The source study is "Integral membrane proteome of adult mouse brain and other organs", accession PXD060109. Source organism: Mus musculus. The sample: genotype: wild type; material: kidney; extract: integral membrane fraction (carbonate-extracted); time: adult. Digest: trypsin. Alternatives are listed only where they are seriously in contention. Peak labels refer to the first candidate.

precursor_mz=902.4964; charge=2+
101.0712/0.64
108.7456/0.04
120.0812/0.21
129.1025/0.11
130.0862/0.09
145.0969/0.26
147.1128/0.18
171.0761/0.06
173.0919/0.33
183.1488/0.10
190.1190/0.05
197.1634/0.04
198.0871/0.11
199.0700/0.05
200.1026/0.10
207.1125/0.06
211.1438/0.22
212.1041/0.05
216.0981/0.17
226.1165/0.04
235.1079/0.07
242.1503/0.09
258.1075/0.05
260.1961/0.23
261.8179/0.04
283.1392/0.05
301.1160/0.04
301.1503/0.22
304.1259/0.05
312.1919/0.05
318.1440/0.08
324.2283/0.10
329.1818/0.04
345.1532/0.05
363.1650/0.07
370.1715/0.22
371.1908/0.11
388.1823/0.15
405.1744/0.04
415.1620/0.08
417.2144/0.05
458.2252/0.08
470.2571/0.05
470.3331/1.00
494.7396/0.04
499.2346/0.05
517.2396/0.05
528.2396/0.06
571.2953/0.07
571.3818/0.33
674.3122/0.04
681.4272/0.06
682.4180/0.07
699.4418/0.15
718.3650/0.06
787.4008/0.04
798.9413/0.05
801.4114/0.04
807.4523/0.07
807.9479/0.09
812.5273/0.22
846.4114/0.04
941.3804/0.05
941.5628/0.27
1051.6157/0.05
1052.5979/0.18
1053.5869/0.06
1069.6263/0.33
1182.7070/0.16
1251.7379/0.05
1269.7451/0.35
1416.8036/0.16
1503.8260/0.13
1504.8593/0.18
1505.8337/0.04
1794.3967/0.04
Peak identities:
147.1128: y1
260.1961: y2
470.3331: y4
571.3818: y5
699.4418: y6
812.5273: y7
941.5628: y8
1069.6263: y9
1182.7070: y10
1269.7451: y11
1416.8036: y12
1503.8260: y13
173.0919: b2
301.1503: b3
388.1823: b4
129.1025: y1-H2O
130.0862: y1-NH3
681.4272: y6-H2O
682.4180: y6-NH3
1051.6157: y9-H2O
1052.5979: y9-NH3
1251.7379: y11-H2O
807.4523: y14-H2O^2
807.9479: y14-NH3^2
283.1392: b3-H2O
370.1715: b4-H2O
517.2396: b5-H2O
145.0969: a2
183.1488: internal PI-CO
198.0871: internal QS-H2O
200.1026: internal AQ
207.1125: internal SF-CO
211.1438: internal PI
216.0981: internal QS
235.1079: internal SF
242.1503: internal LQ
258.1075: internal QE
312.1919: internal TPI
324.2283: internal PII
329.1818: internal SLQ
345.1532: internal QSF-H2O
363.1650: internal QSF
371.1908: internal LQE
458.2252: internal SLQE
101.0712: Imm-Q
120.0812: Imm-F
Suggested sequence: TAQSFSLQEIQTPIIK - secure, 99%
Modifications: none
Elemental formula: C81H134N20O26
Monoisotopic mass: 1802.9778 Da
Precursor mass error: +0.2 ppm
Intensity explained: 83%
Protein: Angiotensin-converting enzyme 2 (Ace2, Q8R0I0)
Protein's organism: Mus musculus